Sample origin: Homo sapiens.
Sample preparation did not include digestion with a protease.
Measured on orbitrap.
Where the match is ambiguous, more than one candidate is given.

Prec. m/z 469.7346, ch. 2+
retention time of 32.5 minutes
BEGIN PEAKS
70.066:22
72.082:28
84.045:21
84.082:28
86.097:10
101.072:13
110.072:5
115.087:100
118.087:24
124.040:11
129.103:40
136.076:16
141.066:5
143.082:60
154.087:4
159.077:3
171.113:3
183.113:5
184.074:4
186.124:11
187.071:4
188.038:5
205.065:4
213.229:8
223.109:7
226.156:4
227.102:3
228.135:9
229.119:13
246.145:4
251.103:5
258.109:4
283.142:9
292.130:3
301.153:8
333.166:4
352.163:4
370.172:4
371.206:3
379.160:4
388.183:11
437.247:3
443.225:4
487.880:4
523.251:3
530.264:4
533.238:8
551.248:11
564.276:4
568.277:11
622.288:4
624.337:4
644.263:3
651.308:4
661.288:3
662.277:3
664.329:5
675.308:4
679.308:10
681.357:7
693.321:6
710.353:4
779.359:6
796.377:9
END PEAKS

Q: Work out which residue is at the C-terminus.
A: It is valine (V).

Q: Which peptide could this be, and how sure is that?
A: AADGKSYQV (confident)

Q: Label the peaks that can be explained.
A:
72.082  imm(V)
84.045  imm(Q-NH3)
84.082  imm(K-NH3)
101.072  imm(Q)
115.087  a2
118.087  y1
136.076  imm(Y)
143.082  b2
159.077  internal AD-CO
186.124  internal GK
187.071  internal AD
223.109  internal SY-CO
228.135  y2-H2O
229.119  y2-NH3
246.145  y2
251.103  internal SY
258.109  b3
292.130  internal YQ
301.153  internal DGK
379.160  internal SYQ
388.183  internal DGKS
443.225  b5
624.337  y5
664.329  y6-NH3
675.308  b7-H2O
681.357  y6
693.321  b7
779.359  y7-NH3